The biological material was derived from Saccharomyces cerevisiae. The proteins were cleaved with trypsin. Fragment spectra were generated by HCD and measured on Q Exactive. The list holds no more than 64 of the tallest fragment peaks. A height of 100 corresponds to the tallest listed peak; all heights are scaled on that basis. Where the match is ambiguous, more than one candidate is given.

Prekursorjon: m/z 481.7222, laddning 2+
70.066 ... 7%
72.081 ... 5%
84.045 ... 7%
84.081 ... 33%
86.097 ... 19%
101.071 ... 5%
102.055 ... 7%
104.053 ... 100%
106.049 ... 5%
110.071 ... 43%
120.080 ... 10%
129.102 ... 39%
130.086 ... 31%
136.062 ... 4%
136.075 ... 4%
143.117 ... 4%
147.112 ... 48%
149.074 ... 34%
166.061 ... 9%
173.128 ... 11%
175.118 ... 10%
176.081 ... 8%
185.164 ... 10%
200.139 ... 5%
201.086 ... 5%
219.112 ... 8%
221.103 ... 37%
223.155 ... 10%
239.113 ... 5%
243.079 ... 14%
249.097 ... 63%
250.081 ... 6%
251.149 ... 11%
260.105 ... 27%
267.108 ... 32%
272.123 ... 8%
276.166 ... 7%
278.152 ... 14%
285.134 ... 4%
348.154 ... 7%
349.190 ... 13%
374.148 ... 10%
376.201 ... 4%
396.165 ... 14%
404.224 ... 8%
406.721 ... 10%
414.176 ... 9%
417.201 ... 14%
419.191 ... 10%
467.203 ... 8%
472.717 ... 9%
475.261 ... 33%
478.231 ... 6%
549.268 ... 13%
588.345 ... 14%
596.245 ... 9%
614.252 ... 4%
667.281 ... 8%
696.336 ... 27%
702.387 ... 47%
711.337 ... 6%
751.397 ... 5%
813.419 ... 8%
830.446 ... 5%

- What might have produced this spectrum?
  {"EHFAEAMK": "secure"}

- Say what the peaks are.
  84.045 -> imm E-H2O, 84.081 -> imm K-NH3, 102.055 -> a1, 104.053 -> imm M, 110.071 -> imm H, 120.080 -> imm F, 129.102 -> y1-H2O, 130.086 -> y1-NH3, 147.112 -> y1, 201.086 -> int AE, 219.112 -> int FA, 239.113 -> a2, 249.097 -> b2-H2O, 267.108 -> b2, 272.123 -> int AEA, 278.152 -> y2, 285.134 -> int HF, 348.154 -> int FAE, 349.190 -> y3, 396.165 -> b3-H2O, 414.176 -> b3, 417.201 -> y7^2, 419.191 -> int FAEA, 467.203 -> b4-H2O, 472.717 -> parent-H2O^2, 478.231 -> y4, 549.268 -> y5, 596.245 -> b5-H2O, 614.252 -> b5, 667.281 -> b6-H2O, 696.336 -> y6

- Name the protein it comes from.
  Cell division control protein 48 (CDC48, P25694), residues 756 to 763.

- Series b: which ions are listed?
  b2, b3 and b5.

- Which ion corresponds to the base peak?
  m/z 104.053 represents imm M, namely the immonium ion of methionine.